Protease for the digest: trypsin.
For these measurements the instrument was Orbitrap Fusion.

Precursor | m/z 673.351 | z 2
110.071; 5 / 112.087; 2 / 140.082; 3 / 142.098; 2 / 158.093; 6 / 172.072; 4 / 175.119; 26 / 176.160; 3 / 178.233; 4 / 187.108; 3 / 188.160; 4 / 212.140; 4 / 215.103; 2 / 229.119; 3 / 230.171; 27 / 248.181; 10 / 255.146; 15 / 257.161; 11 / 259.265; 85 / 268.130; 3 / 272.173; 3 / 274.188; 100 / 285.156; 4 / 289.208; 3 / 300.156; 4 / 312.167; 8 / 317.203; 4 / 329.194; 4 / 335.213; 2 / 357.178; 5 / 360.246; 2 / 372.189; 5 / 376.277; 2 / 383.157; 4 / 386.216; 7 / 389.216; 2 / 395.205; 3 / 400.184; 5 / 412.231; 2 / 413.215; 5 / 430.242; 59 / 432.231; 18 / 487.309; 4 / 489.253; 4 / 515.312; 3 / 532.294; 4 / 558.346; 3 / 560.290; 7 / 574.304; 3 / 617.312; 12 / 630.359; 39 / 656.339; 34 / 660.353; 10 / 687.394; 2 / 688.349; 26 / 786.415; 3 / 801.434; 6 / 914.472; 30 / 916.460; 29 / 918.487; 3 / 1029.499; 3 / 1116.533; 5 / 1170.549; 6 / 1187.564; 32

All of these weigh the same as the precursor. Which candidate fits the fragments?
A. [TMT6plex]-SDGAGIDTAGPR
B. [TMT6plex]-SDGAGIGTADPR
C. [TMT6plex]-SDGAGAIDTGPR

Final answer: C, [TMT6plex]-SDGAGAIDTGPR.

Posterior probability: 99%
Peak annotations:
112.087 → immonium R-NH3
158.093 → y1-NH3
175.119 → y1
230.171 → cleaved tag
255.146 → y2-NH3
272.173 → y2
289.208 → a1
300.156 → AID internal
312.167 → y3-NH3
317.203 → b1
329.194 → y3
357.178 → GAID internal
412.231 → y4-H2O
413.215 → y4-NH3
430.242 → y4
432.231 → b2
489.253 → b3
532.294 → a4
560.290 → b4
617.312 → b5
660.353 → a6
688.349 → b6
786.415 → y8
801.434 → b7
914.472 → y10
916.460 → b8
1029.499 → y11